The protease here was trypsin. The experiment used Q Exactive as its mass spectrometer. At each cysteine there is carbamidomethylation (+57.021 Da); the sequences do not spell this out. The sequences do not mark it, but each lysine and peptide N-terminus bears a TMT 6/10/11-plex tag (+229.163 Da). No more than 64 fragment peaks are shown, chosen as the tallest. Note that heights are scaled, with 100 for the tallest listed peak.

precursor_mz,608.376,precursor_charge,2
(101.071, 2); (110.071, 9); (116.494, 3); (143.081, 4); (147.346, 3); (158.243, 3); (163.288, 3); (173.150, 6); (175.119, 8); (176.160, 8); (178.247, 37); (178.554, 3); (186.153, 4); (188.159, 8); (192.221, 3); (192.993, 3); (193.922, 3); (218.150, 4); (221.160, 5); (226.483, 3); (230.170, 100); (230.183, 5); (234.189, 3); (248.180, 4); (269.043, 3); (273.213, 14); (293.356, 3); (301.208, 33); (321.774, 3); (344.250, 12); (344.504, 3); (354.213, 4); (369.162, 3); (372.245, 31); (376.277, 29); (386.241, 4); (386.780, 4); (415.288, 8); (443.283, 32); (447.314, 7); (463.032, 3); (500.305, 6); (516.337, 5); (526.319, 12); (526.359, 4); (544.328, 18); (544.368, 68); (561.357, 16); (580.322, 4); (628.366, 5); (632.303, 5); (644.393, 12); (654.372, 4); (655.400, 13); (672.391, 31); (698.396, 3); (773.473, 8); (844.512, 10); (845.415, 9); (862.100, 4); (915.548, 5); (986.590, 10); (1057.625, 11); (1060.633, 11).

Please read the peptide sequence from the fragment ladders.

The uncharged mass of the precursor at m/z 608.376 (2+) is 1214.737 Da.

y series, C-terminal residue first, counted from water plus a proton (19.018):
y1 376.277: +357.259 = K(+229.16)
y2 447.314: +71.037 = A
y3 544.368: +97.054 = P
y5 773.473: +229.105 = a gap that fits Q + T (order open)
y6 844.512: +71.039 = A
y7 915.548: +71.036 = A
Mass difference, last y ion to MH+: 300.20 = A with the terminal +229.16

b-ion ladder, read starting at the N-terminus, from a single proton (1.007):
b1 301.208: +300.201 = A with the terminal +229.16
b2 372.245: +71.037 = A
b3 443.283: +71.038 = A
b4 544.328: +101.045 = T
b5 672.391: +128.063 = Q
Beyond the last b ion, up to the whole peptide (MH+, less water): 525.34 = a gap, not read here

The assignment is AAATQPAK, and calculation gives its mass as 1214.739 Da.

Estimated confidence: high
Peak annotations: 101.071 (Imm-Q); 143.081 (int AA); 230.170 (cleaved tag); 273.213 (a1); 301.208 (b1); 344.250 (a2); 372.245 (b2); 376.277 (y1); 415.288 (a3); 443.283 (b3); 447.314 (y2); 516.337 (a4); 526.319 (b4-H2O); 526.359 (y3-H2O); 544.328 (b4); 544.368 (y3); 644.393 (a5); 655.400 (y4-NH3); 672.391 (b5); 773.473 (y5); 844.512 (y6); 915.548 (y7)